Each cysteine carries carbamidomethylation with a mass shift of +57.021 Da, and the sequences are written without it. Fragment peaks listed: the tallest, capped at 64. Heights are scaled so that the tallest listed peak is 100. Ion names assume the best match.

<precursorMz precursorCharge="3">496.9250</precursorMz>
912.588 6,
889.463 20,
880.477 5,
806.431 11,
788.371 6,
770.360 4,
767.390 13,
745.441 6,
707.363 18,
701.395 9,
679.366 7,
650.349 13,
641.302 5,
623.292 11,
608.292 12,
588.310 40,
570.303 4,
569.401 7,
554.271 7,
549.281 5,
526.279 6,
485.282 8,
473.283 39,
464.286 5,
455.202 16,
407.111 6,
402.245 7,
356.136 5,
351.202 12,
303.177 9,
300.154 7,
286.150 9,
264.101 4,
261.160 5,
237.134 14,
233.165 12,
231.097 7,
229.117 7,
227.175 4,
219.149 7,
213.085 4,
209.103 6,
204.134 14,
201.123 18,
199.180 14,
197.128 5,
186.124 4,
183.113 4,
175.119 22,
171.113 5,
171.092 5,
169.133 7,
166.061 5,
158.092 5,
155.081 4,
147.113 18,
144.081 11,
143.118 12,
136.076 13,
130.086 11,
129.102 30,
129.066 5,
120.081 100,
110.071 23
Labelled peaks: y1 = 175.119, y2 = 303.177, y4 = 473.283, y5 = 588.310, y6 = 701.395, y6(2+) = 351.202, b2 = 237.134, b3 = 455.202, b4 = 554.271, b5 = 641.302, b6 = 788.371, y1-NH3 = 158.092, y2-NH3 = 286.150, y5-H2O = 570.303, b5-H2O = 623.292, b6-H2O = 770.360, a4 = 526.279, internal GL-CO = 143.118, internal GL = 171.113, internal LD-CO = 201.123, internal LD = 229.117, internal FL-CO = 233.165, internal FL = 261.160, internal HW[Dioxidation] = 356.136, immonium H = 110.071, immonium F = 120.081
Peptide candidates:
1. VHW[Dioxidation]VSFLDGLQR (confidence 0.90)
Modifications: dioxidation on W3 | Mass error: +0.7 ppm | Intensity explained: 55% | Bonds covered: 9 of 11

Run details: Species listed for the study: Spodoptera frugiperda and Trichoplusia ni. Experimental condition: strain: Sf21; material: cells; extract: tryptic peptides, high pH reversed-phase prefractionated; method: MaxQuant Andromeda peak list, HCD FTMS. Enzyme used for proteolysis: trypsin. Processing: isotope clusters collapsed and converted to charge 1; other peaks left as measured.